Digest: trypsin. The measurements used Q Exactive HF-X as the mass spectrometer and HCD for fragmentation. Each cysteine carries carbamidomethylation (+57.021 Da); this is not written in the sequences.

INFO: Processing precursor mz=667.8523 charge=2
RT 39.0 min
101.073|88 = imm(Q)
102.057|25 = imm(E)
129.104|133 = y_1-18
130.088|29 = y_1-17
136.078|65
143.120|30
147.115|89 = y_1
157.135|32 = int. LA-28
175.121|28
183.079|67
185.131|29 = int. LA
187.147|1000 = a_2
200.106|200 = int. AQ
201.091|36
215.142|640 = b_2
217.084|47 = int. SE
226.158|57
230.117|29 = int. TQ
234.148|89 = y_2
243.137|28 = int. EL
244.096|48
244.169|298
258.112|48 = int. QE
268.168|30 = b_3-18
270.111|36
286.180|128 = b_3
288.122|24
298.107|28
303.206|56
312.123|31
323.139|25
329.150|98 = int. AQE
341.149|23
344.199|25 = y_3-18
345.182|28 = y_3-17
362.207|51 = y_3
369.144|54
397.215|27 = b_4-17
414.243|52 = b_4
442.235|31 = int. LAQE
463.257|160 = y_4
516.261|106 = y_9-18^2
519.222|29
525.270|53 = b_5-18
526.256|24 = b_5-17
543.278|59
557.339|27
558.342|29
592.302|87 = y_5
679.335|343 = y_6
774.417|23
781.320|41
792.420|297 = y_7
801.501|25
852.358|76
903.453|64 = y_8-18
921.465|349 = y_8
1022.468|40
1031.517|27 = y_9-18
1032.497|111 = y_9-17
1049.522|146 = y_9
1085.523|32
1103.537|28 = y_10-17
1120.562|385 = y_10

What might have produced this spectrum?
TLAQELSETQSK
Estimated confidence: near certain
Another precursor seems to contribute: GADAGLAFDGDGDR/2 at m/z 668.80, with y_1 (175.121); b_3 (244.096); y_5 (519.222); y_7 (781.320); y_8 (852.358); y_10 (1022.468)